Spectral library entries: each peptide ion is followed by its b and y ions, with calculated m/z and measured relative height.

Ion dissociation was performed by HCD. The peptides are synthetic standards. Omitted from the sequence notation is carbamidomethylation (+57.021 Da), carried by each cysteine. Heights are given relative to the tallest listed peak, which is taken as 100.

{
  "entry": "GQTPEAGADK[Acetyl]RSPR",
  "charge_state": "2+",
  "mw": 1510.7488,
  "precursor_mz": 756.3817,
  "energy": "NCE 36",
  "mz": [175.119, 186.087, 272.172, 287.135, 359.204, 464.752, 500.270, 613.318, 663.842, 685.410, 1225.628],
  "intensity": [10.0, 76.0, 17.0, 32.0, 21.0, 9.0, 56.0, 100.0, 25.0, 60.0, 6.0],
  "label": ["y1", "b2", "y2", "b3", "y3", "y8++", "y9++", "y11++", "y12++", "y5", "y11"]
}

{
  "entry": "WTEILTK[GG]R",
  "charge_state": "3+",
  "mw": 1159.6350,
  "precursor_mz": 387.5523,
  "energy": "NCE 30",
  "mz": [175.119, 259.656, 288.134, 316.198, 417.177, 417.257, 518.305, 530.261, 631.389, 744.473, 873.515],
  "intensity": [26.0, 4.0, 9.0, 4.0, 19.0, 30.0, 100.0, 5.0, 44.0, 19.0, 3.0],
  "label": ["y1", "y3++", "b2", "y4++", "b3", "y2", "y3", "b4", "y4", "y5", "y6"]
}

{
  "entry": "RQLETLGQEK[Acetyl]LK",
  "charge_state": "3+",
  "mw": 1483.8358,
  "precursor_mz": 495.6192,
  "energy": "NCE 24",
  "mz": [147.113, 260.197, 264.150, 285.167, 314.674, 344.205, 371.216, 372.716, 398.251, 399.727, 429.258, 430.302, 479.782, 527.294, 559.345, 613.330, 628.341, 687.404, 741.425, 744.425, 798.447, 857.509, 926.505, 958.557],
  "intensity": [7.0, 4.0, 3.0, 3.0, 10.0, 5.0, 4.0, 12.0, 8.0, 5.0, 10.0, 10.0, 3.0, 23.0, 28.0, 3.0, 80.0, 22.0, 27.0, 100.0, 9.0, 10.0, 2.0, 5.0],
  "label": ["y1", "y2", "b4++", "b2", "b5++", "y5++", "b6++", "y6++", "b3", "b7++", "y7++", "y3", "y8++", "b4", "y4", "b10++", "b5", "y5", "b6", "y6", "b7", "y7", "b8", "y8"]
}

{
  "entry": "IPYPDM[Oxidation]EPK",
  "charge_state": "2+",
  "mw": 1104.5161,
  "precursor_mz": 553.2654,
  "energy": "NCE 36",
  "mz": [147.113, 211.144, 244.166, 366.665, 373.208, 374.207, 448.197, 496.723, 520.244, 635.271, 732.323, 733.323, 895.387, 992.439],
  "intensity": [4.0, 18.0, 30.0, 15.0, 2.0, 3.0, 4.0, 7.0, 15.0, 8.0, 100.0, 31.0, 15.0, 6.0],
  "label": ["y1", "b2", "y2", "y6++", "y3", "b3", "y7++", "y8++", "y4", "y5", "y6", "b6", "y7", "y8"]
}

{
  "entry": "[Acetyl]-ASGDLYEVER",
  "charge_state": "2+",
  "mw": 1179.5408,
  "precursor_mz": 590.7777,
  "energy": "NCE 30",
  "mz": [175.119, 201.087, 258.108, 304.162, 373.135, 403.230, 486.219, 532.273, 649.283, 695.336, 808.420, 923.447, 980.468, 1067.500],
  "intensity": [17.0, 10.0, 3.0, 15.0, 28.0, 22.0, 13.0, 57.0, 2.0, 100.0, 37.0, 22.0, 21.0, 12.0],
  "label": ["y1", "b2", "b3", "y2", "b4", "y3", "b5", "y4", "b6", "y5", "y6", "y7", "y8", "y9"]
}

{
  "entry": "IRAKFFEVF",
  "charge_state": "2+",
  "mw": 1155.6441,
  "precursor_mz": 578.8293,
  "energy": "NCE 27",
  "mz": [166.086, 265.155, 270.192, 341.230, 382.234, 394.197, 446.756, 469.325, 496.290, 616.393, 763.461, 887.466, 892.504, 991.572],
  "intensity": [10.0, 16.0, 3.0, 1.0, 3.0, 1.0, 26.0, 6.0, 100.0, 6.0, 9.0, 1.0, 24.0, 5.0],
  "label": ["y1", "y2", "b2", "b3", "b6++", "y3", "b7++", "b4", "b8++", "b5", "b6", "y7", "b7", "b8"]
}

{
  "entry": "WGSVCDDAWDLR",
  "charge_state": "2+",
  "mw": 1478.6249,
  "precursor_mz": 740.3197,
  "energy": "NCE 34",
  "mz": [175.119, 244.108, 288.203, 331.140, 403.230, 589.309, 660.346, 775.373, 890.400, 1050.431, 1149.499, 1236.531, 1293.553],
  "intensity": [63.0, 21.0, 100.0, 26.0, 18.0, 12.0, 43.0, 30.0, 24.0, 65.0, 17.0, 18.0, 35.0],
  "label": ["y1", "b2", "y2", "b3", "y3", "y4", "y5", "y6", "y7", "y8", "y9", "y10", "y11"]
}

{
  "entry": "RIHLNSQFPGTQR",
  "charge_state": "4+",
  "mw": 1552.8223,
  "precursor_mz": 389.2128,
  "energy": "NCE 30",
  "mz": [175.119, 204.129, 260.671, 270.192, 279.653, 303.178, 317.693, 361.209, 404.225, 407.251, 425.238, 461.247, 498.772, 520.335, 558.299, 634.378, 721.410, 849.469],
  "intensity": [21.0, 5.0, 10.0, 6.0, 34.0, 9.0, 68.0, 65.0, 22.0, 42.0, 38.0, 86.0, 6.0, 22.0, 100.0, 14.0, 20.0, 16.0],
  "label": ["y1", "b3++", "b4++", "b2", "y5++", "y2", "b5++", "b6++", "y3", "b3", "b7++", "y4", "b8++", "b4", "y5", "b5", "b6", "b7"]
}

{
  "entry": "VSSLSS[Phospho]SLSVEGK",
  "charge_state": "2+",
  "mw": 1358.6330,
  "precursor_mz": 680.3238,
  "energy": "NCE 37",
  "mz": [147.113, 187.108, 204.134, 274.140, 333.177, 432.245, 519.277, 632.361, 719.393, 886.392, 973.424, 1173.540],
  "intensity": [84.0, 71.0, 100.0, 21.0, 71.0, 49.0, 93.0, 32.0, 31.0, 14.0, 16.0, 6.0],
  "label": ["y1", "b2", "y2", "b3", "y3", "y4", "y5", "y6", "y7", "y8", "y9", "y11"]
}

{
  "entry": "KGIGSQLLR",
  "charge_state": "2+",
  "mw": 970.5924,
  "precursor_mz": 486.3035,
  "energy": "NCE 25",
  "mz": [175.119, 186.124, 288.203, 299.208, 356.229, 393.745, 401.287, 443.261, 529.346, 571.320, 616.378, 673.399, 684.404, 786.483, 797.488, 843.505],
  "intensity": [16.0, 9.0, 3.0, 14.0, 4.0, 3.0, 3.0, 2.0, 5.0, 2.0, 8.0, 46.0, 5.0, 22.0, 9.0, 100.0],
  "label": ["y1", "b2", "y2", "b3", "b4", "y7++", "y3", "b5", "y4", "b6", "y5", "y6", "b7", "y7", "b8", "y8"]
}

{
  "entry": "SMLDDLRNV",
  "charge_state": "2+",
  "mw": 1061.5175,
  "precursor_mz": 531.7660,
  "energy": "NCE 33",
  "mz": [118.086, 219.080, 232.129, 332.164, 388.230, 501.314, 616.341, 731.368, 831.403, 844.452, 945.446, 975.493],
  "intensity": [4.0, 39.0, 3.0, 3.0, 6.0, 57.0, 35.0, 73.0, 2.0, 100.0, 1.0, 2.0],
  "label": ["y1", "b2", "y2", "b3", "y3", "y4", "y5", "y6", "b7", "y7", "b8", "y8"]
}